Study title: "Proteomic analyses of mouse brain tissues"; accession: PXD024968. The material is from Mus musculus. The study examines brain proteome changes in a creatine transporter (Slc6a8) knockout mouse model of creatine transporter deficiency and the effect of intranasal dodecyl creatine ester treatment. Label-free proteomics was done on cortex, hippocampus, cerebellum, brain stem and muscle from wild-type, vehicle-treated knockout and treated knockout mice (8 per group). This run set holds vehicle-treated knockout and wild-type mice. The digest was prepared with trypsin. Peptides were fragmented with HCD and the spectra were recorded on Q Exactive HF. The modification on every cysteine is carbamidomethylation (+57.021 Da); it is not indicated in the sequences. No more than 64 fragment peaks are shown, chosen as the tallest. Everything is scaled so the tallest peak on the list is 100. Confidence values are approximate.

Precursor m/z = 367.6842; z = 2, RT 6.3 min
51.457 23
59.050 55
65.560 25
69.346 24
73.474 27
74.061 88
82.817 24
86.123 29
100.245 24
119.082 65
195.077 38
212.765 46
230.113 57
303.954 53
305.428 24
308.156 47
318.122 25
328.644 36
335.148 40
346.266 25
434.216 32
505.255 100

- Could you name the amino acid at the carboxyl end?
  Arginine, symbol R.

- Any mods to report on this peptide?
  No, none to report.

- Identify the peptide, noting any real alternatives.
  * AASAVCR	85%

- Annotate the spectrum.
  - 335.148: y2
- 434.216: y3
- 505.255: y4
- 230.113: b3
- 318.122: y2-17

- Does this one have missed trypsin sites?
  No, none.